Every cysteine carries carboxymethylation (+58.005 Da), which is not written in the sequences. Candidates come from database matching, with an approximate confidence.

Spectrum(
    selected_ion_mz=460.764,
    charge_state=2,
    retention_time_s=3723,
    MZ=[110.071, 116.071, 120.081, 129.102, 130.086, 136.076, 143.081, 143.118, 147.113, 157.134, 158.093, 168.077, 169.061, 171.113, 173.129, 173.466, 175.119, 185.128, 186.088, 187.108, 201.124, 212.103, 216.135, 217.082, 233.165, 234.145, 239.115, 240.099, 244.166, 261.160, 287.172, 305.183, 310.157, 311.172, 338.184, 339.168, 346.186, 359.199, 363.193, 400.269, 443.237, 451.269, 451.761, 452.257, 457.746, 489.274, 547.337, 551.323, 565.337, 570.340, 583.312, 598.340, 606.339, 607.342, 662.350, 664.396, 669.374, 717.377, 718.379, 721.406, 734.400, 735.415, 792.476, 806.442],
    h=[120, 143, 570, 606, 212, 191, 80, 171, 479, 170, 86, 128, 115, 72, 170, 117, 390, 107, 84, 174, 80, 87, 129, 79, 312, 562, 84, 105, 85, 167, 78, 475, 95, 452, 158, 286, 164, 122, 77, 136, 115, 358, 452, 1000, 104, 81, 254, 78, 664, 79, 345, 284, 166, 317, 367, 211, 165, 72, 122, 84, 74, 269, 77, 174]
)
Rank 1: QGAVLFASK
Probability correct: 99%
Calculated mass: 919.5127 Da
Matched intensity: 56%
Backbone bonds with an ion: 6 of 8
Organism: Homo sapiens
Precursor neutral mass: 919.513 Da
Marked peaks:
147.113	y_1+
234.145	y_2+
305.183	y_3+
452.257	y_4+
565.337	y_5+
186.088	b_2+
129.102	y_1-H2O+
130.086	y_1-NH3+
216.135	y_2-H2O+
287.172	y_3-H2O+
168.077	b_2-H2O+
169.061	b_2-NH3+
239.115	b_3-H2O+
240.099	b_3-NH3+
338.184	b_4-H2O+
339.168	b_4-NH3+
451.269	b_5-H2O+
598.340	b_6-H2O+
669.374	b_7-H2O+
158.093	a_2+
451.761	prec-H2O++
143.118	int AV-CO
171.113	int AV
233.165	int LF-CO
261.160	int LF
120.081	immonium F

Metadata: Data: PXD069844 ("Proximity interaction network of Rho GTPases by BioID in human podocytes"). Sample from Homo sapiens. Sample conditions: material: immortalized podocytes, streptavidin pulldown; treatment: BioID bait Cdc42; genotype: wild type. The digesting enzyme was trypsin. For these measurements the instrument was Orbitrap Fusion.